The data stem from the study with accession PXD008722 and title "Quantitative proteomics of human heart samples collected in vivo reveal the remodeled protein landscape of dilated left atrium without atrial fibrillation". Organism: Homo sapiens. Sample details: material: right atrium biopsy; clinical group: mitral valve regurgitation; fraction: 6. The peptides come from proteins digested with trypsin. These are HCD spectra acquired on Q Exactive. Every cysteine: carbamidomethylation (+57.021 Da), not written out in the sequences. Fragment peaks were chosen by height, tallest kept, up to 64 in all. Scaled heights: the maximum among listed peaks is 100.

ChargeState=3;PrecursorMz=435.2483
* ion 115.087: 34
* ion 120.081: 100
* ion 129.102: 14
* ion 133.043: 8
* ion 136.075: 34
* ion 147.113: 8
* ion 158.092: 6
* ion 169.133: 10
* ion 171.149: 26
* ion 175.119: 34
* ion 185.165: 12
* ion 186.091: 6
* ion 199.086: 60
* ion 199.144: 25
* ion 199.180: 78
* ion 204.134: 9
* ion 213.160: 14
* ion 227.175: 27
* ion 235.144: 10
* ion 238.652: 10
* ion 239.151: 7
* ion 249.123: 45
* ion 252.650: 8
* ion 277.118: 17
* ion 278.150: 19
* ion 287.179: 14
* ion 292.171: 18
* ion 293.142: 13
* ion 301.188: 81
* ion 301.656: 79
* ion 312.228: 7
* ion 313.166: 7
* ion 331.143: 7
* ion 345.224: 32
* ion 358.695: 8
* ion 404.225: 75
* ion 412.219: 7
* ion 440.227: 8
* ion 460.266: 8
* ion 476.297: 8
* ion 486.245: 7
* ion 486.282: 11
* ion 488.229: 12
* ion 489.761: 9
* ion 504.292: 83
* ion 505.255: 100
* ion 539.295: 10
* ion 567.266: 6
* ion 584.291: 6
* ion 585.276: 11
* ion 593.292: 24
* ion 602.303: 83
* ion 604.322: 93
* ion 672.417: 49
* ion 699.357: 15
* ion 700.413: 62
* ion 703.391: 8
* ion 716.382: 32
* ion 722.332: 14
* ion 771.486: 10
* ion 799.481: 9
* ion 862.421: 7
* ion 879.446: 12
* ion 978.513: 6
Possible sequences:
  VRFTPVVCGLR (very strong, 99%)
Chemical formula: C58H98N18O14S; Calculated mass: 1302.7231 Da; Error: +0.0 ppm; Explained intensity: 40%; Bond coverage: 6 of 10; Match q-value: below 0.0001; Taxon: Homo sapiens; Stretches of unproven order: V1-T4, G9-L10
Annotated peaks:
120.08  b2-NH3²⁺
133.04  imm(C(cam))
158.09  y1-NH3
175.12  y1
239.15  b2-NH3
252.65  b4²⁺
292.17  b5-H2O²⁺
331.14  internal-CGL
345.22  y3
476.30  a4
486.28  b4-H2O
488.23  y4-NH3
504.29  b4
505.26  y4
604.32  y5
672.42  a6
700.41  b6
703.39  y6
771.49  a7
799.48  b7